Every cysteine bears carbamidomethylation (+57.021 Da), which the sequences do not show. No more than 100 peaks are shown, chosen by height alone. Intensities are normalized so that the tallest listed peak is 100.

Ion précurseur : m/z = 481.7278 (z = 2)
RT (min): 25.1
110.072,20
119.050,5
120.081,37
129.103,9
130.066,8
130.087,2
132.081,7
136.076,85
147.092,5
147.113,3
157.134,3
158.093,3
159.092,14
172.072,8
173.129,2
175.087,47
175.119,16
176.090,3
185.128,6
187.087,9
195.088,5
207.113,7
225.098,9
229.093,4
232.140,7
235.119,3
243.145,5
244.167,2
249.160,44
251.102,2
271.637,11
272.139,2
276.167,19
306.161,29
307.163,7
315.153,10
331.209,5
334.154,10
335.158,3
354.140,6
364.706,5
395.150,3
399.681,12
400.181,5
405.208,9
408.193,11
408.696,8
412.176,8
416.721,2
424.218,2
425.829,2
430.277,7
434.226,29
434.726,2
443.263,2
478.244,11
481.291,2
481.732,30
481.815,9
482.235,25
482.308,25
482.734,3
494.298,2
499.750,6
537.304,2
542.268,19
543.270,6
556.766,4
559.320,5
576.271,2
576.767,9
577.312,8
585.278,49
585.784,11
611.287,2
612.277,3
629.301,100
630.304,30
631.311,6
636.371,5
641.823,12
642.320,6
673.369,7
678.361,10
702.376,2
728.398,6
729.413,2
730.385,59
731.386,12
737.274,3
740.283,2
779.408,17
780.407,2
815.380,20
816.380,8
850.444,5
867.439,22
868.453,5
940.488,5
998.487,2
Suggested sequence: FWSHETR
Posterior probability: 0.99
Could also be: none close
PTMs: none
Calculated mass: 961.4406 Da
Precursor mass error: +0.4 ppm
Backbone bonds with an ion: 6 of 6
Species: Homo sapiens
Labelled peaks:
* 110.072 = H immonium
* 120.081 = F immonium
* 158.093 = y1-NH3+
* 159.092 = W immonium
* 175.119 = y1+
* 271.637 = y4++
* 272.139 = y4++ isotope
* 276.167 = y2+
* 306.161 = a2+
* 307.163 = a2+ isotope
* 315.153 = y5++
* 334.154 = b2+
* 335.158 = b2+ isotope
* 354.140 = internal SHE
* 399.681 = y6-NH3++
* 400.181 = y6-NH3++ isotope
* 405.208 = y3+
* 408.193 = y6++
* 408.696 = y6++ isotope
* 542.268 = y4+
* 543.270 = y4+ isotope
* 611.287 = y5-H2O+
* 612.277 = y5-NH3+
* 629.301 = y5+
* 630.304 = y5+ isotope
* 631.311 = y5+ 2nd isotope
* 815.380 = y6+
* 816.380 = y6+ isotope

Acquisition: Taxon: Homo sapiens. Precursor fragmentation: HCD.